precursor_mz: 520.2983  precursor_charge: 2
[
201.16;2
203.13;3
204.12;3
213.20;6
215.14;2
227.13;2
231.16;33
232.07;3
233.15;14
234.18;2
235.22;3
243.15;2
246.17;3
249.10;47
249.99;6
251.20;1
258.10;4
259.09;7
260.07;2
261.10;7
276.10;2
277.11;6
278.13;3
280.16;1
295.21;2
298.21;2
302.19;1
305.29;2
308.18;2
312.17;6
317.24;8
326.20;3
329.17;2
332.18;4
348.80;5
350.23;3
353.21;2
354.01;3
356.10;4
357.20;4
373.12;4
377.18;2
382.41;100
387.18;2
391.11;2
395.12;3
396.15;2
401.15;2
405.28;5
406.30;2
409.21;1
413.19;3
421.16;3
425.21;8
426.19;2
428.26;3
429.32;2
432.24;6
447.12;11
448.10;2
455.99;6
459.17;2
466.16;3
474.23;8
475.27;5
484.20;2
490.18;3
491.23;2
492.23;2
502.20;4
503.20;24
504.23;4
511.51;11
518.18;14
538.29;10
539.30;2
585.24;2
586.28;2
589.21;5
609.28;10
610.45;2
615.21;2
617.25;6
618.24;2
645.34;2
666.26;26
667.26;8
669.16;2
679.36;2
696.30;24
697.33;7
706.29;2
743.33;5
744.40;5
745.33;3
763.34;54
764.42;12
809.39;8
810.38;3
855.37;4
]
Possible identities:
#1 ETISALLHR (99%)
PTMs: none; Calculated mass: 1038.5822 Da; Precursor error: -0.1 ppm; Share of listed intensity explained: 21%; Organism: Bacillus subtilis; Stretches of unproven order: E1-T2, H8-R9
Fragment matches: b2 = 231.16, y6 = 696.30, p-H2O(2+) = 511.51, y4 = 538.29, y5 = 609.28, y7 = 809.39, y3 = 425.21, y6 M+1 = 697.33, y2 = 312.17, b5 = 502.20, b3-H2O = 326.20, a2 = 203.13, y7 M+1 = 810.38, b4-H2O = 413.19, b5-H2O = 484.20, y5 M+1 = 610.45, y4 M+1 = 539.30, y3 M+1 = 426.19

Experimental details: In terms of species, the sample is from Bacillus subtilis subsp. subtilis NCIB 3610 = ATCC 6051 = DSM 10. Experimental condition: strain: NCIB 3610; material: pellicle biofilm cells; time: 28 h. The protein sample was treated with trypsin for digestion. Fragmentation mode: HCD. Low-resolution MS/MS; allow 0.5 m/z on fragment masses.